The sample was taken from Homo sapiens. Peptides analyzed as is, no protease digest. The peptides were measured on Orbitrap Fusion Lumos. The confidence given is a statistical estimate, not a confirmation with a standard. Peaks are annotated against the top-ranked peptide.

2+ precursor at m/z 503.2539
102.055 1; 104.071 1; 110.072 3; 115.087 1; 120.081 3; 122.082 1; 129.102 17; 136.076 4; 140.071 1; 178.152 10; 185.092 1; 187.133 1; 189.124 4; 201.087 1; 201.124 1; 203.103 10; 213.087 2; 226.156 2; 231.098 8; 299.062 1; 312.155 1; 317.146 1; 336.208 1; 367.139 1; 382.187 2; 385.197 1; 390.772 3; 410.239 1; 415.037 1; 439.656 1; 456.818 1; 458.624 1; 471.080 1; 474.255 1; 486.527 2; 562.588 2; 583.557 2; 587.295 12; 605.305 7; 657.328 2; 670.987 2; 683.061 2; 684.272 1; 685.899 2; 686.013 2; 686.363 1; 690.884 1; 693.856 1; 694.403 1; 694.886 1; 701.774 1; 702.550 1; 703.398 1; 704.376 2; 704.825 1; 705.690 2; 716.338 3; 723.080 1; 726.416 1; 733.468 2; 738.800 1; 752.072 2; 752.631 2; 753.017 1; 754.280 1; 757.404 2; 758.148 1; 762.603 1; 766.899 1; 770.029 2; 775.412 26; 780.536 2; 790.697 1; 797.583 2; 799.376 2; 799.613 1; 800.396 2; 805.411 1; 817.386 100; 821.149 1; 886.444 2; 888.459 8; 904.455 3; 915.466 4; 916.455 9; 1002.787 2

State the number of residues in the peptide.
9 residues in total.

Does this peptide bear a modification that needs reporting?
No, there is none to report.

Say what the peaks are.
y2 +VA = 189.124 | y6 = 704.376 | y7 +A = 775.412 | y8 +E = 904.455 | b2 +TE = 231.098 | b5 +ARF = 605.305 | b7 +PD = 817.386 | b8 +V = 916.455 | y6-H2O = 686.363 | y7-H2O = 757.404 | y8-H2O = 886.444 | b2-H2O = 213.087 | b5-H2O = 587.295 | b7-H2O = 799.376 | a2 = 203.103 | a8 = 888.459 | int. EA = 201.087 | int. PDV = 312.155 | immonium E = 102.055 | immonium F = 120.081

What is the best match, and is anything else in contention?
1. TEARFPDVA (confident, 99%)

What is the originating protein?
E3 ubiquitin-protein ligase RNF216 (RNF216, Q9NWF9), residues 291 to 299.

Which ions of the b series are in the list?
b2, b5, b7 and b8.

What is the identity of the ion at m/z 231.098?
That's b2 at m/z 231.098, in other words the first 2 residues (TE), charge 1+.

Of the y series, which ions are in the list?
y2, y6, y7 and y8.